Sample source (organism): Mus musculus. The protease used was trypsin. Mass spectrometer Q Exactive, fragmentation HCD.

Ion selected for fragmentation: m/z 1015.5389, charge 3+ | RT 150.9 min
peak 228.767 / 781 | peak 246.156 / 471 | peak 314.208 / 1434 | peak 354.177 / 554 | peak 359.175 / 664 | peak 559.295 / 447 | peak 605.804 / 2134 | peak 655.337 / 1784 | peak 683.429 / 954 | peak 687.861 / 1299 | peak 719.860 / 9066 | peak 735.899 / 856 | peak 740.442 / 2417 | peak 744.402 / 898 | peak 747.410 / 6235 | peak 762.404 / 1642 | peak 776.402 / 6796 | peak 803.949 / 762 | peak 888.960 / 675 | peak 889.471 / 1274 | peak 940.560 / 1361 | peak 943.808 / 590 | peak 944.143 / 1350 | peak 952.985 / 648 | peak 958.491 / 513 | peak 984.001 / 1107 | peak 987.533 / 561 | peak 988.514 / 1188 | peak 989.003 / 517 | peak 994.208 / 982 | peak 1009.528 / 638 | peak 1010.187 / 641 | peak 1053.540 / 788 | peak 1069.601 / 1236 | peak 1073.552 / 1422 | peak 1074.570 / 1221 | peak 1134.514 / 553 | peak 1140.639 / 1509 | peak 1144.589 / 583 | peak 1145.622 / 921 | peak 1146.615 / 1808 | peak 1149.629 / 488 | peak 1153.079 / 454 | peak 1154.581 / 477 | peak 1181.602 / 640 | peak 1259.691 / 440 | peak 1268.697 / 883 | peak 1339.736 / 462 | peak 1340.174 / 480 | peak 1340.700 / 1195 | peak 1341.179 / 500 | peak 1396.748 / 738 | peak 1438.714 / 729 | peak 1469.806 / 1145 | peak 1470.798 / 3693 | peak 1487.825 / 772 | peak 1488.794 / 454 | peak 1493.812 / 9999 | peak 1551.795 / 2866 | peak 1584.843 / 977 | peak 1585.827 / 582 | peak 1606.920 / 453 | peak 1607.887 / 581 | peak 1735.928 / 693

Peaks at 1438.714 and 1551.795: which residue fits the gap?
With a residue mass of 113.084, leucine or isoleucine (L/I) matches the gap of 113.081.

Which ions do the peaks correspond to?
246.156 [y2], 683.429 [y6], 740.442 [y7], 940.560 [y9], 1069.601 [y10], 1140.639 [y11], 1268.697 [y12], 1339.736 [y13], 1396.748 [y14], 1493.812 [y15], 747.410 [y15²⁺], 803.949 [y16²⁺], 1735.928 [y17], 1149.629 [y22²⁺], 1073.552 [b11], 605.804 [b12²⁺], 655.337 [b13²⁺], 1438.714 [b14], 719.860 [b14²⁺], 1551.795 [b15], 776.402 [b15²⁺], 888.960 [b18²⁺], 952.985 [b19²⁺], 988.514 [b20²⁺], 1153.079 [b23²⁺], 1181.602 [b24²⁺], 1584.843 [b16-CH4SO], 994.208 [parent-CH4SO³⁺], 1009.528 [parent-H2O³⁺], 354.177 [internal PGAQ]

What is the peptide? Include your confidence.
1) TALAM(ox)GADRGIHVEIPGAQAESLGPLQVAR (99%)